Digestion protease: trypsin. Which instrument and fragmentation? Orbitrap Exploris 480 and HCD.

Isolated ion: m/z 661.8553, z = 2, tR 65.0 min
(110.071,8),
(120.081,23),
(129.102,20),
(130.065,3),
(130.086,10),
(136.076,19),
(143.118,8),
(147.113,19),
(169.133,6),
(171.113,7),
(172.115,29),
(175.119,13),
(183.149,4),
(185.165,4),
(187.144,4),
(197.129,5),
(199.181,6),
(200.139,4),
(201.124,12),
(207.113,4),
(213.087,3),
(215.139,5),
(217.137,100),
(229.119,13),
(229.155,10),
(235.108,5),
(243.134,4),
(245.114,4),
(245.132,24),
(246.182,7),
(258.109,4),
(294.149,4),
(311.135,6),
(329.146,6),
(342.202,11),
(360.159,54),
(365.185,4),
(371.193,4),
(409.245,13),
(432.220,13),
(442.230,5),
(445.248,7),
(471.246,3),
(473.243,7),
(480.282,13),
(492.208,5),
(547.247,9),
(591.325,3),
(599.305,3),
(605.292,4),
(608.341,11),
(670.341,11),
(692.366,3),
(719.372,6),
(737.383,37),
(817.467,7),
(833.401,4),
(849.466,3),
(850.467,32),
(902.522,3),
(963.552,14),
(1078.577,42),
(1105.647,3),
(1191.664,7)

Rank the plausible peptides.
MLDLIEQAYVK
Confidence in the match: 0.99

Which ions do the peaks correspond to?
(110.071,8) [?],
(120.081,23) [?],
(129.102,20) [y1-H2O],
(130.065,3) [?],
(130.086,10) [y1-NH3],
(136.076,19) [Imm-Y],
(143.118,8) [?],
(147.113,19) [y1],
(169.133,6) [?],
(171.113,7) [?],
(172.115,29) [?],
(175.119,13) [?],
(183.149,4) [?],
(185.165,4) [?],
(187.144,4) [?],
(197.129,5) [?],
(199.181,6) [?],
(200.139,4) [?],
(201.124,12) [int(LD-CO)],
(207.113,4) [int(AY-CO)],
(213.087,3) [?],
(215.139,5) [int(IE-CO)],
(217.137,100) [a2],
(229.119,13) [int(LD)],
(229.155,10) [y2-NH3],
(235.108,5) [int(AY)],
(243.134,4) [int(IE)],
(245.114,4) [?],
(245.132,24) [b2],
(246.182,7) [y2],
(258.109,4) [int(EQ)],
(294.149,4) [?],
(311.135,6) [int(EQA-H2O)],
(329.146,6) [int(EQA)],
(342.202,11) [int(LDL)],
(360.159,54) [b3],
(365.185,4) [?],
(371.193,4) [int(IEQ)],
(409.245,13) [y3],
(432.220,13) [?],
(442.230,5) [int(IEQA)],
(445.248,7) [a4],
(471.246,3) [int(DLIE)],
(473.243,7) [b4],
(480.282,13) [y4],
(492.208,5) [int(EQAY)],
(547.247,9) [?],
(591.325,3) [?],
(599.305,3) [?],
(605.292,4) [?],
(608.341,11) [y5],
(670.341,11) [?],
(692.366,3) [?],
(719.372,6) [y6-H2O],
(737.383,37) [y6],
(817.467,7) [?],
(833.401,4) [?],
(849.466,3) [?],
(850.467,32) [y7],
(902.522,3) [?],
(963.552,14) [y8],
(1078.577,42) [y9],
(1105.647,3) [?],
(1191.664,7) [y10]

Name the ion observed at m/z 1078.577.
m/z 1078.577 is y9: the last 9 residues (DLIEQAYVK), charge 1+.

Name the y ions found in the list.
y1, y2, y3, y4, y5, y6, y7, y8, y9 and y10.

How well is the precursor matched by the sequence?
The expected m/z is 661.8549, making the error +0.7 ppm.

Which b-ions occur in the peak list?
b2, b3 and b4.